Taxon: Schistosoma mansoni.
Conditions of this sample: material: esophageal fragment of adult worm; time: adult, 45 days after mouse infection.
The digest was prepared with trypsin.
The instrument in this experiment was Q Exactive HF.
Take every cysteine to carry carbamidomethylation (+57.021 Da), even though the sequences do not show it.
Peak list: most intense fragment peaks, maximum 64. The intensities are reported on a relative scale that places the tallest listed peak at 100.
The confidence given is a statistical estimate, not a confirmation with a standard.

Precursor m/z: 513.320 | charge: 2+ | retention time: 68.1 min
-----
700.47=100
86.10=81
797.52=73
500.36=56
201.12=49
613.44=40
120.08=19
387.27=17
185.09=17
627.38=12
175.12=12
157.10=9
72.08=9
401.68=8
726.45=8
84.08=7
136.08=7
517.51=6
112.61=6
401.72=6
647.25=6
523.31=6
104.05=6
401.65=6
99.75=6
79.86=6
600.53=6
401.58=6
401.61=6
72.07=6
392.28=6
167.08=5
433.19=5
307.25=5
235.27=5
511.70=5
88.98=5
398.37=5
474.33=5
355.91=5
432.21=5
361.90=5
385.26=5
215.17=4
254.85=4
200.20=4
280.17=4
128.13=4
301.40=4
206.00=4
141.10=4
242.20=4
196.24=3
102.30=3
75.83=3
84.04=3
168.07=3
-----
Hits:
  DLPSIIVLR	0.99
PTMs: none
Elemental formula: C47H84N12O13
Theoretical neutral mass: 1024.6281 Da
Bond coverage: 6 of 8
Protein: Putative p30 dbc protein (A0A3Q0KUN0)
Position in protein: 643-651
Species: Schistosoma mansoni
Precursor neutral mass: 1024.625 Da
What each peak is:
72.08: V immonium
86.10: L/I immonium
157.10: PS-CO internal
167.08: PS-H2O internal
175.12: y1
185.09: PS internal
201.12: a2
387.27: y3
500.36: y4
613.44: y5
700.47: y6
797.52: y7